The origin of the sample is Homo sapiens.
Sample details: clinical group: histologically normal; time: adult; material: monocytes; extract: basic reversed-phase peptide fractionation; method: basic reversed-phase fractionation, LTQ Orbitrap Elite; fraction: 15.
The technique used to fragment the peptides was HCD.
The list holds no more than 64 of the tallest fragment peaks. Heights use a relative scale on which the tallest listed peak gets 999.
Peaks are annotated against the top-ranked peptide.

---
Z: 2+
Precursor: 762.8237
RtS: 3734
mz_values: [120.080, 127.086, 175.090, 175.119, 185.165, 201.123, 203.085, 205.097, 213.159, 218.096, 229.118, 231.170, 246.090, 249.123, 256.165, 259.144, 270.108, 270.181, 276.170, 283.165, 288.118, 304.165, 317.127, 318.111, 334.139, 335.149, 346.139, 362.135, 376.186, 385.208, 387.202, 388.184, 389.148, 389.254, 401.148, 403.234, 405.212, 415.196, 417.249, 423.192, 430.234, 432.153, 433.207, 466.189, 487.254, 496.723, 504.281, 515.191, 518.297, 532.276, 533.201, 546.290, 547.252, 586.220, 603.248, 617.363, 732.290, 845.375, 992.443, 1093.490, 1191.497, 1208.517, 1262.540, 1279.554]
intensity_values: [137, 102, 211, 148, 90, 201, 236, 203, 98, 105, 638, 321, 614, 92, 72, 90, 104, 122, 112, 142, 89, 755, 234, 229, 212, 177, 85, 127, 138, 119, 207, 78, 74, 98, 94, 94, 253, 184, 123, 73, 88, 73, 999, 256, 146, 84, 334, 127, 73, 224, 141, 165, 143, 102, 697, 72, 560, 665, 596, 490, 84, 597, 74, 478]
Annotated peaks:
120.080	immonium F
175.090	MA-CO internal
175.119	y1
203.085	MA internal
218.096	a2
246.090	b2
249.123	TF internal
270.108	ADT-H2O internal
288.118	ADT internal
317.127	b3
318.111	MAD internal
335.149	y2
423.192	y6++
432.153	b4
466.189	y3
496.723	y7++
515.191	b5-H2O
533.201	b5
547.252	y8++
586.220	y4-NH3
603.248	y4
732.290	y5
845.375	y6
992.443	y7
1093.490	y8
1191.497	y9-NH3
1208.517	y9
1279.554	y10
Plausible peptides:
- (carb)-AMADTFLEHMC(cam)R, probability 99%
PTMs: carbamylation on the N-terminus and carbamidomethylation on C11; Error: +0.6 ppm; Organism: Homo sapiens; Precursor neutral mass: 1523.633 Da; Stretches of unproven order: A1-M2